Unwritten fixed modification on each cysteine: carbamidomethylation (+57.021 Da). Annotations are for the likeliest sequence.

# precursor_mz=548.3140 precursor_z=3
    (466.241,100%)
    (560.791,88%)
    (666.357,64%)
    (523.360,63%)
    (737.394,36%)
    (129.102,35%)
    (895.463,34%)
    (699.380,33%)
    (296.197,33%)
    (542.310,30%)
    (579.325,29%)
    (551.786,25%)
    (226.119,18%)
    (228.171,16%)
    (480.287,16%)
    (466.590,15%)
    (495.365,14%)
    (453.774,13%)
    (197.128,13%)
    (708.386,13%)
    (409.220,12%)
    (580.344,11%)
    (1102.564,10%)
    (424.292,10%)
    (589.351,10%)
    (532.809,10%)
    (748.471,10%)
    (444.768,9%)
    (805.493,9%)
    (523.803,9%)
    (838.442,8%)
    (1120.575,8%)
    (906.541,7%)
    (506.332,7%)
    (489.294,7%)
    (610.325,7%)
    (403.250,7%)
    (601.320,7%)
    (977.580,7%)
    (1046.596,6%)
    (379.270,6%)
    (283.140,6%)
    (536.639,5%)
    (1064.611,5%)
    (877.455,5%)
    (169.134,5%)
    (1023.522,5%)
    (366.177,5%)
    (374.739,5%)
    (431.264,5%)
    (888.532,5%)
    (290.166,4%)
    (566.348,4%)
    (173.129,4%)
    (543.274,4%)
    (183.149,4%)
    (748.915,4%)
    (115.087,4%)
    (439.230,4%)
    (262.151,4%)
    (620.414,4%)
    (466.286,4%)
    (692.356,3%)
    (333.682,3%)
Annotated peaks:
262.151  y(2)
409.220  y(3)
466.241  y(4)
579.325  y(5)
290.166  y(5)^2
666.357  y(6)
333.682  y(6)^2
737.394  y(7)
838.442  y(8)
895.463  y(9)
1023.522  y(10)
1120.575  y(11)
560.791  y(11)^2
610.325  y(12)^2
708.386  y(14)^2
228.171  b(2)
424.292  b(4)
523.360  b(5)
620.414  b(6)
748.471  b(7)
374.739  b(7)^2
805.493  b(8)
403.250  b(8)^2
906.541  b(9)
453.774  b(9)^2
977.580  b(10)
489.294  b(10)^2
1064.611  b(11)
532.809  b(11)^2
589.351  b(12)^2
877.455  y(9)-H2O
439.230  y(9)-H2O^2
1102.564  y(11)-H2O
551.786  y(11)-H2O^2
601.320  y(12)-H2O^2
699.380  y(14)-H2O^2
748.915  y(15)-H2O^2
506.332  b(5)-NH3
888.532  b(9)-H2O
444.768  b(9)-H2O^2
480.287  b(10)-H2O^2
1046.596  b(11)-H2O
523.803  b(11)-H2O^2
580.344  b(12)-H2O^2
495.365  a(5)
542.310  precursor-H2O^3
169.134  VP-CO internal
197.128  VP internal
226.119  PQ internal
283.140  PQG internal
296.197  VPV internal
Match: KVPVVPQGTASLGFSR (confidence 99%)
Modifications: none; Formula: C74H123N21O21; Monoisotopic mass: 1641.9202 Da; Precursor mass error: -0.0 ppm; Explained intensity: 90%; Bonds covered: 12 of 15

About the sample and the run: Experimental condition: run type: standard. Fragmented using HCD. The peptides are synthetic standards.